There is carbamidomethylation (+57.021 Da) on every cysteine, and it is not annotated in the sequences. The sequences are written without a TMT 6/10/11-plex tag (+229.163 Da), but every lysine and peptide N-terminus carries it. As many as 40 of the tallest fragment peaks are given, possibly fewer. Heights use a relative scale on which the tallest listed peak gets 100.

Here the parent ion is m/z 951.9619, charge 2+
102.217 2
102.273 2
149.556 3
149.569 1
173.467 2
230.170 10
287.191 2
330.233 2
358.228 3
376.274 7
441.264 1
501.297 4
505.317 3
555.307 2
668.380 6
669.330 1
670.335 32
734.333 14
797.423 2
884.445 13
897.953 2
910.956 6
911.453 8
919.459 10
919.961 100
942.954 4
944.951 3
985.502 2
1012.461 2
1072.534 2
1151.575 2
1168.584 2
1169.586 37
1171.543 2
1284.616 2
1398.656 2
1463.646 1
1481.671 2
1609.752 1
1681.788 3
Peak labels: y1 376.274, y2 505.317, y3 668.380, y4 797.423, y6 985.502, y7 1072.534, y8 1169.586, y9 1284.616, y10 1398.656, b1 287.191, b2 358.228, b5 734.333, y8-H2O 1151.575, b3-CH4SO 441.264, b4-CH4SO 555.307, b5-CH4SO 670.335, b10-CH4SO 1171.543, b12-CH4SO 1463.646, a2 330.233, precursor-CH4SO²⁺ 919.961, precursor-H2O²⁺ 942.954, whole tag 230.170
Leading candidate: GAM(ox)NDPSTSEYEK - 99%
Monoisotopic mass: 1901.9083 Da | Precursor error: +0.5 ppm | Source protein: Mitochondrial heat shock protein 60-like protein (CTHT_0006080, G0RYB3) | Observed mass: 1901.909 Da

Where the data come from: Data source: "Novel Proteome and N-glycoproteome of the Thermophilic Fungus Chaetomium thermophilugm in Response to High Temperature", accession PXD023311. The biological source of the sample is Thermochaetoides thermophila. Sample conditions: strain: CGMCC 3.17990; material: mycelium; medium: CCM medium; time: 3 days growth; temperature: 30, 50 and 55 °C mixed in one TMT set; fraction: 4. Digestion was done with trypsin. Instrument: Q Exactive Plus; fragmentation: HCD.